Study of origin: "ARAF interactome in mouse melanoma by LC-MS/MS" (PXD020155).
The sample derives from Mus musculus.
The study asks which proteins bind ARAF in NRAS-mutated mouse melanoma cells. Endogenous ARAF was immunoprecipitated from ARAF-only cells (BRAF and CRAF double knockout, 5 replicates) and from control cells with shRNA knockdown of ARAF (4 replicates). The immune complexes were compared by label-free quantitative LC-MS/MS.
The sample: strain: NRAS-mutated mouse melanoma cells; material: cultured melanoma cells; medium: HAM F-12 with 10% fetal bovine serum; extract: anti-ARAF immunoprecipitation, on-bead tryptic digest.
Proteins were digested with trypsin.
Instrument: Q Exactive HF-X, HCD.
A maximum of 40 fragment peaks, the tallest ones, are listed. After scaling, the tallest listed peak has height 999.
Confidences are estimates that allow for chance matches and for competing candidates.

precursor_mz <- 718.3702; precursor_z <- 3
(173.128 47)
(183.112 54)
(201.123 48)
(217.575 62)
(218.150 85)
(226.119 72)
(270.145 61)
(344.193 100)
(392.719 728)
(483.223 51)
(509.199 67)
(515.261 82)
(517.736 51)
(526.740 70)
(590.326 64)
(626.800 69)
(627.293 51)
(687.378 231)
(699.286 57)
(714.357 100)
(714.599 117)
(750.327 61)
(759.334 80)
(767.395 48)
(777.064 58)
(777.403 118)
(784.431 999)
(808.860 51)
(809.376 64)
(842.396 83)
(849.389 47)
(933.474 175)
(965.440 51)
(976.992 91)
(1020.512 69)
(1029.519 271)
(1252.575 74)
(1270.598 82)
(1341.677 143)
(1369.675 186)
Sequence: LSSPSNRPSGEASVPPTSAVGR (fairly high, 90%)
Molecular formula: C89H149N29O33 | Monoisotopic mass: 2152.0873 Da | Backbone bonds with an ion: 7 of 21 | Measured neutral mass: 2152.089 Da | Peptide ends: one end was not made by the enzyme | Residues the ladder does not order: P4-S13, T17-R22
Interpreted peaks:
- a2, 173.128
- b2-18, 183.112
- b2, 201.123
- b3-18, 270.145
- y7^2, 344.193
- y8^2, 392.719
- y6, 590.326
- b13-18^2, 626.800
- b13-17^2, 627.293
- y7, 687.378
- y8-17, 767.395
- y8, 784.431
- y19^2, 933.474
- y20^2, 976.992
- y21^2, 1020.512
- b13, 1270.598
- a14, 1341.677
- b14, 1369.675